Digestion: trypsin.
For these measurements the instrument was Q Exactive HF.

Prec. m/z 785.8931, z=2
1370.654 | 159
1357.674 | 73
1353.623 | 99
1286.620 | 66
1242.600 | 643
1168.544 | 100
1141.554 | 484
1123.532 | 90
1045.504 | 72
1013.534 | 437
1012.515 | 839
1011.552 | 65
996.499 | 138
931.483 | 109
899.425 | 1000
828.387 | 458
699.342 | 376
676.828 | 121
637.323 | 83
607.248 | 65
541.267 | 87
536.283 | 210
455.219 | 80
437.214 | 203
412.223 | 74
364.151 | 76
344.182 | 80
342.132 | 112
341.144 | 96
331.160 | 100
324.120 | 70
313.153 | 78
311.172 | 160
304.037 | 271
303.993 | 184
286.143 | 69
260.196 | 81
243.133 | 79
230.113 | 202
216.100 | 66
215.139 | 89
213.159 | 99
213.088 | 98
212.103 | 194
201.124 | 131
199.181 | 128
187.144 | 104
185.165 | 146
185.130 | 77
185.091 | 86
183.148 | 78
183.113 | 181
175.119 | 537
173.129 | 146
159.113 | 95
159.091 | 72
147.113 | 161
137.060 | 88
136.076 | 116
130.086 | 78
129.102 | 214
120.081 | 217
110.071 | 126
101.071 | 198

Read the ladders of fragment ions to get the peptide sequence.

The neutral mass is 1569.772 Da for the 2+ precursor at m/z 785.8931.

The y ions, taken from the C-terminus, build up from water plus a proton (19.018):
y1 175.119: +156.101 = R
y3 437.214: +262.095 = a gap that fits D + F, or M + M (order open)
y4 536.283: +99.069 = V
y5 699.342: +163.059 = Y
y6 828.387: +129.045 = E
y7 899.425: +71.038 = A
y8 1012.515: +113.090 = L/I
y9 1141.554: +129.039 = E
y10 1242.600: +101.046 = T
y11 1370.654: +128.054 = Q
The last y ion falls 200.12 short of MH+, which corresponds to a gap that fits L/I + S, or T + V (order open)

Putting the steps together: <200.12>QTELAEYV<262.095>R. This is not a full sequence. Each L may be isoleucine.

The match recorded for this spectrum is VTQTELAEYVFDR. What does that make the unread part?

VT weighs 200.116, for the gap of 200.12.
FD weighs 262.095, for the gap of 262.095.
Total: 1569.767 Da calculated, 1569.772 Da from the precursor.

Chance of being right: 0.99
Peak assignments: 101.071 is imm. Q, 120.081 is imm. F, 136.076 is imm. Y, 173.129 is a2, 175.119 is y1, 183.113 is b2-H2O, 185.130 is int. LA, 201.124 is b2, 212.103 is int. TQ-H2O, 215.139 is int. EL-CO, 230.113 is int. TQ, 243.133 is int. EL, 311.172 is b3-H2O, 331.160 is int. TQT, 344.182 is int. TEL, 364.151 is int. AEY, 412.223 is b4-H2O, 437.214 is y3, 536.283 is y4, 541.267 is b5-H2O, 676.828 is y11-H2O²⁺, 699.342 is y5, 828.387 is y6, 899.425 is y7, 1012.515 is y8, 1123.532 is y9-H2O, 1141.554 is y9, 1242.600 is y10, 1353.623 is y11-NH3, 1370.654 is y11